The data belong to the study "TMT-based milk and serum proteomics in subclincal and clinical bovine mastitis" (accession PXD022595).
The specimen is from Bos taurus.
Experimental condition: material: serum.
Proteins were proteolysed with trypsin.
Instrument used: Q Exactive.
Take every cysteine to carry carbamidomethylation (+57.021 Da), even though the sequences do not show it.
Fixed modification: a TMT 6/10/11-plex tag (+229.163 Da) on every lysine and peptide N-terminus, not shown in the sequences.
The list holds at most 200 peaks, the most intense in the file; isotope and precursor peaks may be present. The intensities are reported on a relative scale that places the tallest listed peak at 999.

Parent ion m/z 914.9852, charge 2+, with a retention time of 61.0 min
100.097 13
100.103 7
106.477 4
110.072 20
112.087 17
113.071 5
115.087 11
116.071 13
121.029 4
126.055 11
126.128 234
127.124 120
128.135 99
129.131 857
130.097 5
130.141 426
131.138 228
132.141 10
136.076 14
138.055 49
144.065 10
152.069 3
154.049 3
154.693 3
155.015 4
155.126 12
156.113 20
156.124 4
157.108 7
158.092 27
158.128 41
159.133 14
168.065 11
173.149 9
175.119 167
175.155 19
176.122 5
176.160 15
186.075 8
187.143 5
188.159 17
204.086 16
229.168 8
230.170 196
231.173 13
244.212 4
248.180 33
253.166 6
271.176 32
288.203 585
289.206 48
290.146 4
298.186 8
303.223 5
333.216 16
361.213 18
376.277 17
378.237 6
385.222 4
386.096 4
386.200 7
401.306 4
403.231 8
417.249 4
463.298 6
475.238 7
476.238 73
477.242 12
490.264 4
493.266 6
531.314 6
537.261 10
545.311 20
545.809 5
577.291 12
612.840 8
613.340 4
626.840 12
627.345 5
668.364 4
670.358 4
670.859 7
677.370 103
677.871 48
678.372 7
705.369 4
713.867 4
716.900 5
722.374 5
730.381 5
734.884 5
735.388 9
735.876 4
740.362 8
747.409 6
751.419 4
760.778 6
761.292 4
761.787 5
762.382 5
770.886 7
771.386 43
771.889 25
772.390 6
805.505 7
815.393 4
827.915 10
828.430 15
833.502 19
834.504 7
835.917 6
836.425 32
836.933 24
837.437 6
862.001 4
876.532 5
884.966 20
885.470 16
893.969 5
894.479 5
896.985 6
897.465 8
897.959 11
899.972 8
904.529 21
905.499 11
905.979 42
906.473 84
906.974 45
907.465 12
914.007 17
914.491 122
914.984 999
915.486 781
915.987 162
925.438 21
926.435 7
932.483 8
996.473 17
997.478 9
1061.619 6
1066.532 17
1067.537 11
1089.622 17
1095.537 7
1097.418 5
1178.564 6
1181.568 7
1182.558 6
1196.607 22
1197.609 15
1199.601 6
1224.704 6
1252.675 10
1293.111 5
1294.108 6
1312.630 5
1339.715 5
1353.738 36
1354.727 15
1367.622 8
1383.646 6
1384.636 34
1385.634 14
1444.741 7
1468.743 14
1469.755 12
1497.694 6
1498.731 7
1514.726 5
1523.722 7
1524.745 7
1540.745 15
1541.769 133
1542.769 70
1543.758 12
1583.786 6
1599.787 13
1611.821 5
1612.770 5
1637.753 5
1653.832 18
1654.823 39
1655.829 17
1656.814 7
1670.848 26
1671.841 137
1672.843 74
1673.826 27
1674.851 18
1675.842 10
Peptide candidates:
#1 MDKAGQYSSDLR: near certain
Modifications: only the fixed ones
Chemical formula: C72[13C]8H131N19[15N]2O25S
Matched intensity: 79%
Bond coverage: 10 of 11
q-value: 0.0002
Peak assignments:
914.984	precursor^2+
129.131	reporter ion
915.486	precursor^2+ isotope
288.203	y2
130.141	reporter ion
126.128	reporter ion
131.138	reporter ion
230.170	cleaved tag
175.119	y1
915.987	precursor^2+ 2nd isotope
1541.769	b10
127.124	reporter ion
677.370	y10^2+
128.135	reporter ion
906.473	precursor-NH3^2+
476.238	b2
1542.769	b10 isotope
677.871	y10^2+ isotope
289.206	y2 isotope
906.974	precursor-NH3^2+ isotope
771.386	b10^2+
905.979	precursor-H2O^2+
1353.738	y10
271.176	y2-NH3
158.092	y1-NH3
771.889	b10^2+ isotope
925.438	y8
904.529	b4
545.311	b6^2+
833.502	b3
361.213	b1
1089.622	b6
996.473	y9
112.087	immonium R-NH3
333.216	a1
1468.743	y11
136.076	immonium Y
231.173	cleaved tag isotope
577.291	y5
626.840	b7^2+
477.242	b2 isotope
1469.755	y11 isotope
827.915	b11^2+
132.141	reporter ion isotope
1252.675	b7
997.478	y9 isotope
740.362	y6
403.231	y3
926.435	y8 isotope
805.505	a3
678.372	y10^2+ 2nd isotope
834.504	b3 isotope
386.200	y3-NH3
157.108	y1-H2O
670.859	b8^2+ isotope
1524.745	b10-NH3
1061.619	a6
772.390	b10^2+ 2nd isotope
627.345	b7^2+ isotope
876.532	a4
762.382	b10-H2O^2+
545.809	b6^2+ isotope
734.884	y11^2+
176.122	y1 isotope
1339.715	b8
668.364	y10-H2O^2+
490.264	y4
670.358	b8^2+
705.369	b9-NH3^2+
713.867	b9^2+
385.222	y3-H2O